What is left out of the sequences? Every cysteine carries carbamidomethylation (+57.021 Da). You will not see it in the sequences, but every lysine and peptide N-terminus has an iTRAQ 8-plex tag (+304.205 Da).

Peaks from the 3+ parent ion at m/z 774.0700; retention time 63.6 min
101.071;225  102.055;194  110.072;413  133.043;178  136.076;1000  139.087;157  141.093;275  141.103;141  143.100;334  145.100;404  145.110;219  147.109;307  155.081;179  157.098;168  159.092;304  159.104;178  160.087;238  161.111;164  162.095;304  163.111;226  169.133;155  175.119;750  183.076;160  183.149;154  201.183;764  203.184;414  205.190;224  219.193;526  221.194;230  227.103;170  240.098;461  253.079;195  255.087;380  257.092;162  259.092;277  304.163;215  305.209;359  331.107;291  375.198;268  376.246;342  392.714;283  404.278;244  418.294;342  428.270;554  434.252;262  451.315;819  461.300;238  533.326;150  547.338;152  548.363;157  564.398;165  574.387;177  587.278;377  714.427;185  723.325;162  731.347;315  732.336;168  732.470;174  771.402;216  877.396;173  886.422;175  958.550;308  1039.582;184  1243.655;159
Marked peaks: 102.055 -> imm(E), 136.076 -> imm(Y), 175.119 -> y1, 304.163 -> y2, 375.198 -> y3, 461.300 -> b2, 574.387 -> b3, 587.278 -> y5, 771.402 -> y7, 886.422 -> y8, 958.550 -> b7
Top hit: GVLTGPEYEALDALPDAER - secure, 99%
Formula: C95[13C]7H162N25[15N]O35 | Theoretical neutral mass: 2319.1901 Da | Mass error: -0.8 ppm | Share of listed intensity explained: 21% | Bonds covered: 9 of 18 | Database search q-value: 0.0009 | Protein match: Nucleolar protein 3 (NOL3, O60936) | Location: 38-56 | Neutral mass: 2319.188 Da

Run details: Biological source: Homo sapiens. Sample conditions: material: uterosacral ligament connective tissue. Proteins were proteolysed with trypsin. Acquired on Q Exactive.